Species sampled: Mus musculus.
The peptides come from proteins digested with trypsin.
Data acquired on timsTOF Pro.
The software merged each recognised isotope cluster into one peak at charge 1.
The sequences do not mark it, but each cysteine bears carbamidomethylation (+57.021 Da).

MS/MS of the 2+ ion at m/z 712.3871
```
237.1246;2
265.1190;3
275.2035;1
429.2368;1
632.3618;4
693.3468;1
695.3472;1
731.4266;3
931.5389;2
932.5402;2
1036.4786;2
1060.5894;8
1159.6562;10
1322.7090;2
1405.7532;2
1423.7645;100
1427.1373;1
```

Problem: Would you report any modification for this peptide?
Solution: Yes, the peptide has lactylation on K5.

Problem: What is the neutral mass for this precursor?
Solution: 1422.760 Da, where the mass equals 2 times (m/z − 1.00728).

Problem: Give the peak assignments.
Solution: 275.20 = y2 +KK | 632.36 = y5 +DEL | 731.43 = y6 +V | 931.54 = y7 +K(+72.02) | 1060.59 = y8 +E | 1159.66 = y9 +V | 1322.71 = y10 +Y | 265.12 = b2 +TY | 693.35 = b5 +VEK(+72.02) | 1036.48 = b8 +VDE | 237.12 = a2 | 1423.76 = prec | 429.24 = internal VEK(+72.02) | 932.54 = y7+i

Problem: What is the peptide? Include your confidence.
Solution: TYVEK(+72.02)VDELKK
Estimated probability: 90%
Could also be: -

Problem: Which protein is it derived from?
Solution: Acyl-CoA-binding protein (Dbi, P31786), residues 73 to 83.

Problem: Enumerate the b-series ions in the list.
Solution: b2, b5 and b8.